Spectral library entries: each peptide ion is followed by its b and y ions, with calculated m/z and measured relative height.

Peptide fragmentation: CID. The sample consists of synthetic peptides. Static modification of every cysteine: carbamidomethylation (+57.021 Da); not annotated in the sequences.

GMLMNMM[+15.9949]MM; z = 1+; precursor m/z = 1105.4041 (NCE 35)
428.1342 (rel. 10) [y3]
547.2367 (rel. 6) [b5]
559.1747 (rel. 14) [y4]
673.2177 (rel. 23) [y5]
678.2772 (rel. 23) [b6]
804.2581 (rel. 39) [y6]
825.3126 (rel. 52) [b7]
917.3422 (rel. 40) [y7]
956.3531 (rel. 100) [b8]

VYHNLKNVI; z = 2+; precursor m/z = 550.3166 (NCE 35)
231.1703 (rel. 2) [y2]
263.1390 (rel. 2) [b2]
345.2133 (rel. 2) [y3]
378.2136 (rel. 3) [b6²⁺]
400.1979 (rel. 9) [b3]
419.2507 (rel. 53) [y7²⁺]
435.2350 (rel. 11) [b7²⁺]
473.3082 (rel. 4) [y4]
484.7693 (rel. 100) [b8²⁺]
500.7823 (rel. 9) [y8²⁺]
514.2408 (rel. 6) [b4]
586.3923 (rel. 3) [y5]
627.3250 (rel. 11) [b5]
700.4352 (rel. 9) [y6]
755.4199 (rel. 10) [b6]
837.4941 (rel. 7) [y7]
869.4628 (rel. 3) [b7]
968.5312 (rel. 4) [b8]

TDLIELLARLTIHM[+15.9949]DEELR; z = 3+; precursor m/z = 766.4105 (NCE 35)
288.2030 (rel. 11) [y2]
330.1660 (rel. 9) [b3]
331.1612 (rel. 2) [y5²⁺]
417.2456 (rel. 2) [y3]
443.2500 (rel. 3) [b4]
473.2084 (rel. 8) [y7²⁺]
513.3031 (rel. 4) [b9²⁺]
529.7504 (rel. 4) [y8²⁺]
546.2882 (rel. 9) [y4]
569.8452 (rel. 1) [b10²⁺]
572.2926 (rel. 5) [b5]
580.2742 (rel. 3) [y9²⁺]
620.3690 (rel. 3) [b11²⁺]
636.8163 (rel. 14) [y10²⁺]
661.3151 (rel. 9) [y5]
676.9110 (rel. 4) [b12²⁺]
685.3767 (rel. 4) [b6]
714.8668 (rel. 10) [y11²⁺]
745.4405 (rel. 100) [b13²⁺]
750.3854 (rel. 22) [y12²⁺]
798.4608 (rel. 4) [b7]
806.9274 (rel. 13) [y13²⁺]
808.3505 (rel. 14) [y6]
818.9582 (rel. 5) [b14²⁺]
863.4694 (rel. 25) [y14²⁺]
869.4979 (rel. 2) [b8]
876.4717 (rel. 8) [b15²⁺]
927.9907 (rel. 52) [y15²⁺]
940.9930 (rel. 6) [b16²⁺]
945.4095 (rel. 10) [y7]
984.5328 (rel. 26) [y16²⁺]
1005.5142 (rel. 30) [b17²⁺]
1025.5990 (rel. 3) [b9]
1041.0748 (rel. 13) [y17²⁺]
1058.4935 (rel. 4) [y8]
1062.0563 (rel. 4) [b18²⁺]
1138.6830 (rel. 3) [b10]
1159.5413 (rel. 2) [y9]
1239.7307 (rel. 3) [b11]
1272.6252 (rel. 1) [y10]
1352.8148 (rel. 7) [b12]

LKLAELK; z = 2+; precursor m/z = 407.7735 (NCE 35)
147.1128 (rel. 3) [y1]
242.1863 (rel. 24) [b2]
260.1969 (rel. 33) [y2]
351.2314 (rel. 12) [y6²⁺]
355.2704 (rel. 6) [b3]
389.2395 (rel. 5) [y3]
426.3075 (rel. 2) [b4]
460.2766 (rel. 13) [y4]
555.3501 (rel. 25) [b5]
573.3607 (rel. 100) [y5]
668.4341 (rel. 5) [b6]
701.4556 (rel. 6) [y6]

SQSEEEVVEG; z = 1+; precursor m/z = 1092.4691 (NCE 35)
561.2151 (rel. 3) [b5]
661.3039 (rel. 3) [y6]
690.2577 (rel. 9) [b6]
789.3261 (rel. 44) [b7]
790.3465 (rel. 3) [y7]
877.3785 (rel. 3) [y8]
888.3945 (rel. 85) [b8]
1017.4371 (rel. 100) [b9]

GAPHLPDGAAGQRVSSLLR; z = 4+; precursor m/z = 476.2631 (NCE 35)
288.2030 (rel. 1) [y2]
339.2051 (rel. 1) [y9³⁺]
344.6743 (rel. 2) [b7²⁺]
363.1775 (rel. 15) [b4]
373.1850 (rel. 2) [b8²⁺]
386.5632 (rel. 4) [y11³⁺]
401.2871 (rel. 2) [y3]
405.5703 (rel. 4) [y12³⁺]
408.7036 (rel. 11) [b9²⁺]
410.2109 (rel. 2) [b13³⁺]
415.7640 (rel. 2) [y7²⁺]
444.2221 (rel. 9) [b10²⁺]
488.3191 (rel. 1) [y4]
508.3040 (rel. 31) [y9²⁺]
543.8226 (rel. 28) [y10²⁺]
559.6445 (rel. 2) [y16³⁺]
573.3143 (rel. 1) [b6]
575.3511 (rel. 3) [y5]
576.6444 (rel. 2) [b18³⁺]
579.3411 (rel. 3) [y11²⁺]
591.9955 (rel. 100) [y17³⁺]
607.8518 (rel. 8) [y12²⁺]
614.8127 (rel. 1) [b13²⁺]
615.6745 (rel. 1) [y18³⁺]
665.3653 (rel. 2) [y13²⁺]
688.3413 (rel. 3) [b7]
713.8917 (rel. 2) [y14²⁺]
745.3628 (rel. 2) [b8]
770.4337 (rel. 1) [y15²⁺]
816.3999 (rel. 3) [b9]

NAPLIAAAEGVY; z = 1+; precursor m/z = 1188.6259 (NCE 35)
509.3082 (rel. 1) [b5]
580.3453 (rel. 2) [b6]
651.3824 (rel. 4) [b7]
680.3250 (rel. 2) [y7]
722.4196 (rel. 6) [b8]
793.4091 (rel. 2) [y8]
851.4622 (rel. 17) [b9]
908.4836 (rel. 17) [b10]
1003.5459 (rel. 8) [y10]
1007.5520 (rel. 100) [b11]